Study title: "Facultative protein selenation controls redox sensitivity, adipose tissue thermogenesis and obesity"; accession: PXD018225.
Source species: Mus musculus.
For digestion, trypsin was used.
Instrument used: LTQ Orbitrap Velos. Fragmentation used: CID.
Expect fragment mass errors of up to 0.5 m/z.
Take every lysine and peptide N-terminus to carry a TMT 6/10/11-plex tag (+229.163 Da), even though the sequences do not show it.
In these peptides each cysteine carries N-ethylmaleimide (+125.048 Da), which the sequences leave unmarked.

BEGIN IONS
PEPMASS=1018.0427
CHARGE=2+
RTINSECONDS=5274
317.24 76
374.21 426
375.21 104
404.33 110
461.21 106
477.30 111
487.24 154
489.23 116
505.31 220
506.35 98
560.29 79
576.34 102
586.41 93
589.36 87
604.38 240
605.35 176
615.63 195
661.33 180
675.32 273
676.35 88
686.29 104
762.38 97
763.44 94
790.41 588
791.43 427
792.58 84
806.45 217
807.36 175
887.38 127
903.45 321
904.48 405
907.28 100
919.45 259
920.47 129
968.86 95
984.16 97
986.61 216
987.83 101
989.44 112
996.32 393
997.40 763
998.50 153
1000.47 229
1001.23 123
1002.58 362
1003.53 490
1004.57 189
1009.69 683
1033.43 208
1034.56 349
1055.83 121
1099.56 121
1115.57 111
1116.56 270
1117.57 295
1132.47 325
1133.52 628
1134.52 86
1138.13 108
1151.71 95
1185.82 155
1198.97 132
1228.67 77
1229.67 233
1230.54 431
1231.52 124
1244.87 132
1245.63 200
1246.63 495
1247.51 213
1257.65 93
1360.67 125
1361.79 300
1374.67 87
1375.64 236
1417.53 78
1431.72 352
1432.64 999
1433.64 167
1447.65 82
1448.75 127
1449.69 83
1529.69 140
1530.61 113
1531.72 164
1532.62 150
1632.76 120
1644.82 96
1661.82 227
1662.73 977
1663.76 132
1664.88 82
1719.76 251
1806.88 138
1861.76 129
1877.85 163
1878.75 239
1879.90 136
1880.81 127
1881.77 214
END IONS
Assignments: 317.24: b1 | 374.21: y3 | 375.21: y3 M+1 | 404.33: b2 | 477.30: a3 | 487.24: b3-H2O | 489.23: y4 | 505.31: b3 | 506.35: b3 M+1 | 576.34: a4 | 586.41: b4-H2O | 604.38: b4 | 661.33: b5 | 675.32: y6 | 676.35: y6 M+1 | 762.38: a6 | 790.41: b6 | 806.45: y7 | 903.45: b7 | 919.45: y8 | 920.47: y8 M+1 | 1002.58: b8 | 1033.43: y9 | 1099.56: b9-NH3 | 1115.57: y10-NH3 | 1116.56: b9 | 1132.47: y10 | 1228.67: y11-NH3 | 1229.67: b10 | 1245.63: y11 | 1360.67: b11 | 1374.67: y12 | 1431.72: y13 | 1447.65: b12 | 1644.82: b14-NH3 | 1661.82: b14
Best hit: SSTVGEIVNLMSVDAQR - 99%
Elemental formula: C82[13C]4H148N23[15N]O30S | Calculated mass: 2034.0618 Da | Bonds covered: 14 of 16 | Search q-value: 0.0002 | Source protein: Multidrug resistance-associated protein 1 (Abcc1, O35379) | Residues: 418-434 | Measured neutral mass: 2034.071 Da | Residues whose order the peaks leave open: A15-R17